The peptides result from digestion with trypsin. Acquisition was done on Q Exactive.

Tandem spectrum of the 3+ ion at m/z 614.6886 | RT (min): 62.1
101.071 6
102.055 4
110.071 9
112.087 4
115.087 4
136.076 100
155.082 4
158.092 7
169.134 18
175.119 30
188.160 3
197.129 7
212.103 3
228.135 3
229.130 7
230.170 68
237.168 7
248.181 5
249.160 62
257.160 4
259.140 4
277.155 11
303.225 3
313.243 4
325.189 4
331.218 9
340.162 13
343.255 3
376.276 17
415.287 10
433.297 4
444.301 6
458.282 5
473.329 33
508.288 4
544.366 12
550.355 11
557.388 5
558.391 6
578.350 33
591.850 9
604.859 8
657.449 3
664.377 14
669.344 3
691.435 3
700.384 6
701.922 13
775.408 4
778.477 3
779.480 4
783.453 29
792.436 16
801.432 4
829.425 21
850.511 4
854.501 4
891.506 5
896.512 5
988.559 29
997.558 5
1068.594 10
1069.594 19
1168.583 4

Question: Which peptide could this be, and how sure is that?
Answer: YIYGK[TMT6plex]PVQGVAYVR - near certain, 99%

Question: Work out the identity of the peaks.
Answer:
101.071  Q immonium
112.087  R-NH3 immonium
136.076  Y immonium
158.092  y_1-NH3
169.134  internal-PV-CO
175.119  y_1
197.129  internal-PV
228.135  internal-VQ
230.170  whole tag
249.160  a_2
257.160  y_2-NH3
277.155  b_2
325.189  internal-PVQ
415.287  internal-GK[TMT6plex]
508.288  y_4
578.350  internal-YGK[TMT6plex]
664.377  y_6
691.435  internal-IYGK[TMT6plex]
701.922  y_11^2
775.408  y_7-NH3
783.453  y_12^2
792.436  y_7
854.501  b_5
891.506  y_8
988.559  y_9

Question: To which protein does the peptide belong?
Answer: Complement C4 (C4, P01030), residues 269 to 282; number of other genes with the same peptide: 1.